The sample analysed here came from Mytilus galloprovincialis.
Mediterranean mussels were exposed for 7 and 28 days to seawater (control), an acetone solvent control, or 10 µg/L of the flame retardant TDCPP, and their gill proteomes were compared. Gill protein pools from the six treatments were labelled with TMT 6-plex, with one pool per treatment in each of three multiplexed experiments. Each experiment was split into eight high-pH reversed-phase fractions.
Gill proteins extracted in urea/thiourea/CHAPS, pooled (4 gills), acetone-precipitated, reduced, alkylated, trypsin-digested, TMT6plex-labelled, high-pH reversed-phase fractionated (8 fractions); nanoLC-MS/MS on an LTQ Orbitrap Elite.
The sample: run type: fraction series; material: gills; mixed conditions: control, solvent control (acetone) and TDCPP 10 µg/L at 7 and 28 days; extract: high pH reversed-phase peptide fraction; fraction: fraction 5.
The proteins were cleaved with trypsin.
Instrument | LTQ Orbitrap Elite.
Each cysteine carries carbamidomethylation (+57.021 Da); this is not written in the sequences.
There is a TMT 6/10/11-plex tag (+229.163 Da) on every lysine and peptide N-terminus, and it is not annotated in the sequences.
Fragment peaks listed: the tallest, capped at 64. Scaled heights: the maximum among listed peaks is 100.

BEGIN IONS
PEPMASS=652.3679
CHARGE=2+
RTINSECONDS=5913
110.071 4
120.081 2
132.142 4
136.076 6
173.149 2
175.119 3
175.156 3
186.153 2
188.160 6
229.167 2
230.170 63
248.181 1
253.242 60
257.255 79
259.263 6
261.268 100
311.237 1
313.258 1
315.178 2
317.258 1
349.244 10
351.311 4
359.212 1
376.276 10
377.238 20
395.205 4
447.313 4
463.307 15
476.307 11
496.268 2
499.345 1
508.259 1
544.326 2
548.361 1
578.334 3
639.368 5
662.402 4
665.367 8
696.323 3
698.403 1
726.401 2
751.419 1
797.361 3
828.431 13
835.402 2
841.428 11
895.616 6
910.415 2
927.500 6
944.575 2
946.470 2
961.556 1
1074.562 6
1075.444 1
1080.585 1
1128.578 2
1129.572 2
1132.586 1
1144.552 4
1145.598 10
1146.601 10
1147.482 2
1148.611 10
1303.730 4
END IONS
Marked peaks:
ion	m/z
y1	376.28
y2	463.31
y3	578.33
y4	665.37
y5	828.43
y6	927.50
b1	377.24
b2	476.31
b3	639.37
b4	726.40
b5	841.43
a1	349.24
a4	698.40
p	1303.73
imm(F)	120.08
imm(Y)	136.08
tag ion	230.17
Peptide matches:
- FVYSDSK	0.99
Chemical formula: C55[13C]8H96N10[15N]2O17 | Calculated monoisotopic mass: 1302.7225 Da | Precursor mass error: -1.0 ppm | Bond coverage: 6 of 6 | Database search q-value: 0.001 | From protein: Isoleucine--tRNA ligase, cytoplasmic (MGAL_10B019699, A0A8B6DZ60) | Observed mass: 1302.721 Da | Stretches of unproven order: none
Probably co-isolated: YDMGVDGYR, charge 2, m/z 652.81; its peaks: y1 175.12, y3 395.21, b2 508.26, b4 696.32, y7 797.36, b6 910.42